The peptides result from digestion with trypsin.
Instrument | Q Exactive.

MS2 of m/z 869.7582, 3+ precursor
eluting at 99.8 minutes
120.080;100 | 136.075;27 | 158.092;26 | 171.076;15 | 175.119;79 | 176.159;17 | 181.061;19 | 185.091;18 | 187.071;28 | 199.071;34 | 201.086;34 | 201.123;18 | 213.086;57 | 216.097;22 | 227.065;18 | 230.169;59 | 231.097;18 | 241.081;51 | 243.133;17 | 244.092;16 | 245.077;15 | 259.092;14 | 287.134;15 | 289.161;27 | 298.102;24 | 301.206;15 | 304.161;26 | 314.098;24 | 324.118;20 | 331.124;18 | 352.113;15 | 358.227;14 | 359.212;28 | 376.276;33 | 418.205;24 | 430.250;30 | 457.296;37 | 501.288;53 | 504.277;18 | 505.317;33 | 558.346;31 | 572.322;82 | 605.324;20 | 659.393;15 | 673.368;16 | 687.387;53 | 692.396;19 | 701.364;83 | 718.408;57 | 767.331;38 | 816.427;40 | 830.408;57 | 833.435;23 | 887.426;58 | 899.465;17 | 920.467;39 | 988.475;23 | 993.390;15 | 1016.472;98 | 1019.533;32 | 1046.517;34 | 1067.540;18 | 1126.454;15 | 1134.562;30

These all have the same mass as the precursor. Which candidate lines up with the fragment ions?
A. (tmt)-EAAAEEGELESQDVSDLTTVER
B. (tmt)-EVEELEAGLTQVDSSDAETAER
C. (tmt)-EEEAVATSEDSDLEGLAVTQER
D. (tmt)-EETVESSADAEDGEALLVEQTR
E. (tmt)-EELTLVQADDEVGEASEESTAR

Final answer: A, (tmt)-EAAAEEGELESQDVSDLTTVER. b and y ion matches: 17 for A, 3 for B, 4 for C, 2 for D and 2 for E.

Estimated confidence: confident, 99%
Matched peaks: b8 at 1016.47; b5 at 701.36; b4 at 572.32; y1 at 175.12; whole tag at 230.17; b7 at 887.43; y6 at 718.41; b6 at 830.41; b3 at 501.29; internal EE-H2O at 241.08; y8 at 920.47; internal AE at 201.09; y9 at 1019.53; y10 at 1134.56; b2 at 430.25; internal EG at 187.07; b1 at 359.21; y2 at 304.16; y1-NH3 at 158.09; y7 at 833.44; a8 at 988.48; internal SQ at 216.10; y5 at 605.32; internal TV at 201.12; internal SQD at 331.12; internal EE-CO at 231.10; y4 at 504.28; internal EL at 243.13; internal QD at 244.09; a5 at 673.37; y2-NH3 at 287.13; internal EE at 259.09